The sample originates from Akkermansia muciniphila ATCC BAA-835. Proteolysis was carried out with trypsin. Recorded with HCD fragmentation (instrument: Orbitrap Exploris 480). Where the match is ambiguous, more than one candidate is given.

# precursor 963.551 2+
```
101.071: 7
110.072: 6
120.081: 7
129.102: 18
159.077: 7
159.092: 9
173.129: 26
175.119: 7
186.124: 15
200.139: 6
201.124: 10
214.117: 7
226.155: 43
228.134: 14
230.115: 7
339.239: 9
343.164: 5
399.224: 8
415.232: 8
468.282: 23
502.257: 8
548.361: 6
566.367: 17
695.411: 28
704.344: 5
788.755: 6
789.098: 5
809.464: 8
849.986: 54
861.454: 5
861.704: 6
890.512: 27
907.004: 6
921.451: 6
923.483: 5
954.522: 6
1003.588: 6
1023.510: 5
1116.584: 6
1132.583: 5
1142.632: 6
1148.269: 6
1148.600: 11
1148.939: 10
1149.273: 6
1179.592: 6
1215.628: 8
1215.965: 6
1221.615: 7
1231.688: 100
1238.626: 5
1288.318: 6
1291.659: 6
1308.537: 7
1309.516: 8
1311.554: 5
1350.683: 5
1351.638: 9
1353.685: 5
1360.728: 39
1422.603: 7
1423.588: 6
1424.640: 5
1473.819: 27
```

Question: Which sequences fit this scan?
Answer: LNPKLEPMLPGLSTLFR
Confidence: very high

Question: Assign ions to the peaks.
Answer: {"120.081": "F immonium", "173.129": "internal LS-CO", "175.119": "y1", "200.139": "a2", "201.124": "internal LS", "226.155": "internal PK", "228.134": "b2", "339.239": "internal PKL", "468.282": "internal PKLE", "548.361": "b5-H2O", "566.367": "b5", "695.411": "b6", "849.986": "y15(2+)", "890.512": "y8", "907.004": "y16(2+)", "1003.588": "y9", "1231.688": "y11", "1360.728": "y12", "1473.819": "y13"}

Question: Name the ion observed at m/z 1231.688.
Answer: The signal at m/z 1231.688 corresponds to y11, namely the last 11 residues (PMLPGLSTLFR), charge 1+.

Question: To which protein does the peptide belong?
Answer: Uncharacterized protein (Amuc_0364, B2UMZ7), residues 179 to 195.

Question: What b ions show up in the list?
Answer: b2, b5 and b6.

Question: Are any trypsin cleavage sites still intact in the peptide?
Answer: 1 found, after K4.